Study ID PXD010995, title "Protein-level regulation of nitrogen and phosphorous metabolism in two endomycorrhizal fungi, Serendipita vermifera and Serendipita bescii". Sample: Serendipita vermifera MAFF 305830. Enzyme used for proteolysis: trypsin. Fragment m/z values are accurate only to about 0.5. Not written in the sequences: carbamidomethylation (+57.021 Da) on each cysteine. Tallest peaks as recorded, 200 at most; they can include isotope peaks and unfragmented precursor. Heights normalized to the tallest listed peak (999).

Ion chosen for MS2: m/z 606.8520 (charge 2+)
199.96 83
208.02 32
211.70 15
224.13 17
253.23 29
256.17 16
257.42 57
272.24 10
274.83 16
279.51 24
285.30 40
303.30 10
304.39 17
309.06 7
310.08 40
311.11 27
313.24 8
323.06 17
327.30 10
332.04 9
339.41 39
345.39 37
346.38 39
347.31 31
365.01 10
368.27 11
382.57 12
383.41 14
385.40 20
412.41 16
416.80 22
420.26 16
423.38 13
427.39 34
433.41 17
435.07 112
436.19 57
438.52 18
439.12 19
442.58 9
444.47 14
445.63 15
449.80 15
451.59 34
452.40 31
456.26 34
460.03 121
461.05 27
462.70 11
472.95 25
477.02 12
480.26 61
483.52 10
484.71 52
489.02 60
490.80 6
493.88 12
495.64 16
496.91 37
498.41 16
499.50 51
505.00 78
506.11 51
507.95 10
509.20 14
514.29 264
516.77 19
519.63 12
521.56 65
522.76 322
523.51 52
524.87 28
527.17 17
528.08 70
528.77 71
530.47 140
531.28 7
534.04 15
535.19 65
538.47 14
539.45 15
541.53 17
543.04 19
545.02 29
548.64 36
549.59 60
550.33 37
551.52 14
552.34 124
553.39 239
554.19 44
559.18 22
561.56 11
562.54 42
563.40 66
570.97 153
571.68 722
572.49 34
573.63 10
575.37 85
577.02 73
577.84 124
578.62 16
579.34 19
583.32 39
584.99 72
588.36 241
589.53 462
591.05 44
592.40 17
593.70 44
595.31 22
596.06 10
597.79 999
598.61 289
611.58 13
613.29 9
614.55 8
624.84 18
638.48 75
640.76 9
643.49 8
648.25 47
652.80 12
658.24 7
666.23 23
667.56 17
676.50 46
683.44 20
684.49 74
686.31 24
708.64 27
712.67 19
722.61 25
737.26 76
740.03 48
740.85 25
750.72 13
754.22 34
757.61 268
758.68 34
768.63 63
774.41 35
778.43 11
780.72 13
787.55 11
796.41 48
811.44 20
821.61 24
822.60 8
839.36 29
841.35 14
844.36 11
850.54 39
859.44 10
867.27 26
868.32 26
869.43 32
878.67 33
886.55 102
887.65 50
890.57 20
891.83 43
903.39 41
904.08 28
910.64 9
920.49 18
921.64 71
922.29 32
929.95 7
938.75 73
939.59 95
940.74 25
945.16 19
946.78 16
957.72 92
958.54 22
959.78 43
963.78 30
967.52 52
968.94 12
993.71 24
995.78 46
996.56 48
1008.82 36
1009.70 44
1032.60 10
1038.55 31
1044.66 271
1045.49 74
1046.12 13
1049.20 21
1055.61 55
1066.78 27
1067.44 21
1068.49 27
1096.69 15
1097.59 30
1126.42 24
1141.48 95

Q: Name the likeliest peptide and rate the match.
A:
  APSAENIALAKK (confidence 99%)

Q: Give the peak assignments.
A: y3 346.38, y8-H2O++ 435.07, b5 456.26, y10++ 522.76, y5 530.47, y5 M+1 531.28, b6-H2O 552.34, b6-NH3 553.39, b6-NH3 M+1 554.19, y11++ 571.68, p-H2O++ 597.79, b7 683.44, y7 757.61, y7 M+1 758.68, b9-NH3 850.54, y8 886.55, y8 M+1 887.65, y9-H2O 939.59, y9-H2O M+1 940.74, y9 957.72, y9 M+1 958.54, y10 1044.66, y10 M+1 1045.49, b11 1066.78, y11 1141.48

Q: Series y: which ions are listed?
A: y3, y5, y7, y8, y9, y10 and y11.

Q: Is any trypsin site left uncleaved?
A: The missed-cleavage count is 1, with no cut after K11.

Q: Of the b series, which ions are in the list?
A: b5, b7 and b11.